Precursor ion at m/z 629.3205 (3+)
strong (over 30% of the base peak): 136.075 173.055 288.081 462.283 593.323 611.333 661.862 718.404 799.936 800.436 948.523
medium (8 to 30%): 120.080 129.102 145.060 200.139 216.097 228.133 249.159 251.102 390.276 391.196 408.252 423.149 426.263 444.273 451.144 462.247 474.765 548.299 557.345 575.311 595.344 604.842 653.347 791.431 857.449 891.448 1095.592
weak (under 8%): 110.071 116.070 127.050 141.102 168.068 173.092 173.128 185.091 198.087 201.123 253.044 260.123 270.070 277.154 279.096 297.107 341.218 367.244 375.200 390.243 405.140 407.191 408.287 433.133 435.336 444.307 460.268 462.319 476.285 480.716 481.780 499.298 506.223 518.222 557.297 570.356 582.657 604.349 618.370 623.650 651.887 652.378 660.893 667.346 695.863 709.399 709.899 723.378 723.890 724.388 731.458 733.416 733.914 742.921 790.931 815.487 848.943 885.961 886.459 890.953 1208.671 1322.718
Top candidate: DGDYINIFPKRKAAYD (0.99)
Mods: none; Theoretical neutral mass: 1884.9370 Da; Explained intensity: 57%; Cleavages seen: 11 of 15; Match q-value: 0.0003; Protein match: Adhesion G protein-coupled receptor L4 (ADGRL4, Q9HBW9); Residues: 275-290; Organism: Homo sapiens; Observed mass: 1884.940 Da
Assigned peaks: 120.08 [imm. F] | 136.08 [imm. Y] | 145.06 [a2] | 173.06 [b2] | 200.14 [int. KA] | 228.13 [int. IN] | 249.16 [int. YI-28] | 270.07 [b3-18] | 277.15 [int. YI] | 279.10 [y2-18] | 288.08 [b3] | 297.11 [y2] | 341.22 [int. INI] | 375.20 [int. NIF] | 391.20 [int. YIN] | 423.15 [a4] | 433.13 [b4-18] | 451.14 [b4] | 474.77 [y8^2] | 506.22 [int. DYIN] | 548.30 [y9^2] | 604.84 [y10^2] | 653.35 [y11-17^2] | 661.86 [y11^2] | 709.40 [y12-18^2] | 709.90 [y12-18^2 isotope] | 718.40 [y12^2] | 723.38 [y6] | 724.39 [b12^2] | 790.93 [y13-18^2] | 791.43 [y13-18^2 isotope] | 799.94 [y13^2] | 800.44 [y13^2 isotope] | 848.94 [y14-17^2] | 857.45 [y14^2] | 885.96 [y15^2] | 886.46 [y15^2 isotope] | 948.52 [y8] | 1095.59 [y9] | 1208.67 [y10] | 1322.72 [y11]

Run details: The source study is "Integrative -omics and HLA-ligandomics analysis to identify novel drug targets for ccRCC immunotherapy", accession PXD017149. Sample: Homo sapiens. HLA ligandomics of clear cell renal cell carcinoma tumors, paired non-tumor kidney tissue and benign tissues was used to find tumor-exclusive HLA-presented peptides. These were intersected with ccRCC-enriched pathway genes from transcriptomics to propose immunotherapy targets. There was no protease digestion in this experiment. Instrument and fragmentation method: LTQ Orbitrap, HCD.